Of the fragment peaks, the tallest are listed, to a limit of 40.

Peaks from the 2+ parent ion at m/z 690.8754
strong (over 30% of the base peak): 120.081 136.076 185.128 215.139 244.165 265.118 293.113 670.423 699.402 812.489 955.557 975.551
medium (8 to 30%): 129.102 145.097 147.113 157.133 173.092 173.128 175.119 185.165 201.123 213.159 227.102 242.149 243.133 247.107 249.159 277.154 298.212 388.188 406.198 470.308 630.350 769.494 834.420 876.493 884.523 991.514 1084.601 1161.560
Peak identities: 129.102 y1-H2O, 136.076 imm. Y, 147.113 y1, 244.165 y2, 265.118 a2, 293.113 b2, 388.188 b3-H2O, 406.198 b3, 699.402 y6, 812.489 y7, 975.551 y8
First choice: EYLYLLQVDPK (prob. 0.99)
PTMs: none; Chemical formula: C66H101N13O19; Theoretical neutral mass: 1379.7337 Da; Intensity explained: 41%; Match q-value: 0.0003; Protein match: At4g01897 (At4g01897, Q8LC12); Observed mass: 1379.736 Da

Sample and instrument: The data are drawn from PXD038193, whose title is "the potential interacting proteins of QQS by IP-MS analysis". The sample analysed here came from Arabidopsis thaliana. Sample details: material: anthers; time: flower stage 12-15; genotype: QQS overexpression (35S:QQS-Flag); extract: anti-FLAG immunoprecipitation. Proteins were digested with trypsin. Instrument: LTQ, HCD.